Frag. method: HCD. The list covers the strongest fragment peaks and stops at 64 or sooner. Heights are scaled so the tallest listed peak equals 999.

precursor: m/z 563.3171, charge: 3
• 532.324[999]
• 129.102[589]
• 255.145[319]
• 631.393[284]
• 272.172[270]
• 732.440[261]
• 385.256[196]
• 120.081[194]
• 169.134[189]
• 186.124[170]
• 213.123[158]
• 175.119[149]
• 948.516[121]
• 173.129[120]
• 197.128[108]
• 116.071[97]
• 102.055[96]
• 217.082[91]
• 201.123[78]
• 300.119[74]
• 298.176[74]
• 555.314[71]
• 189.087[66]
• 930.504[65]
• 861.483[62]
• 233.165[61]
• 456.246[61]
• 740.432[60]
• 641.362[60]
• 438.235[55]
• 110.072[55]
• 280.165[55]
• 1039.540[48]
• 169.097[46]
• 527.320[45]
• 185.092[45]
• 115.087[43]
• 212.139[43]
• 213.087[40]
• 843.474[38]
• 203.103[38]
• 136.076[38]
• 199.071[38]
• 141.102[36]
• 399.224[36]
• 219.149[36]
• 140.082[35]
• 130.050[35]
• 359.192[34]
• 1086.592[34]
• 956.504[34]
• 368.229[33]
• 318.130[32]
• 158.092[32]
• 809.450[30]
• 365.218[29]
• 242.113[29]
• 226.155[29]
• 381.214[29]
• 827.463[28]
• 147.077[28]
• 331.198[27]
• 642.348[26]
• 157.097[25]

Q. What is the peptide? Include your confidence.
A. GKPVTTGVSETVFLPR
Estimated confidence: 98%

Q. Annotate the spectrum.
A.
102.055 → imm(E)
120.081 → imm(F)
129.102 → GV-CO internal
157.097 → GV internal
158.092 → y1-NH3
169.097 → b2-NH3
169.134 → PV-CO internal
173.129 → VT-CO internal
175.119 → y1
185.092 → TT-H2O internal
186.124 → b2
189.087 → SE-CO internal
197.128 → PV internal
199.071 → SE-H2O internal
201.123 → VT internal
203.103 → TT internal
217.082 → SE internal
226.155 → KP internal
255.145 → y2-NH3
272.172 → y2
280.165 → PVT-H2O internal
298.176 → PVT internal
300.119 → SET-H2O internal
318.130 → SET internal
359.192 → VTTG internal
365.218 → b4-NH3
368.229 → y3-NH3
385.256 → y3
399.224 → PVTT internal
456.246 → PVTTG internal
532.324 → y4
555.314 → PVTTGV internal
631.393 → y5
641.362 → b7
732.440 → y6
740.432 → b8
809.450 → b9-H2O
827.463 → b9
843.474 → y7-H2O
861.483 → y7
930.504 → y8-H2O
948.516 → y8
956.504 → b10
1039.540 → b11-H2O
1086.592 → y10-H2O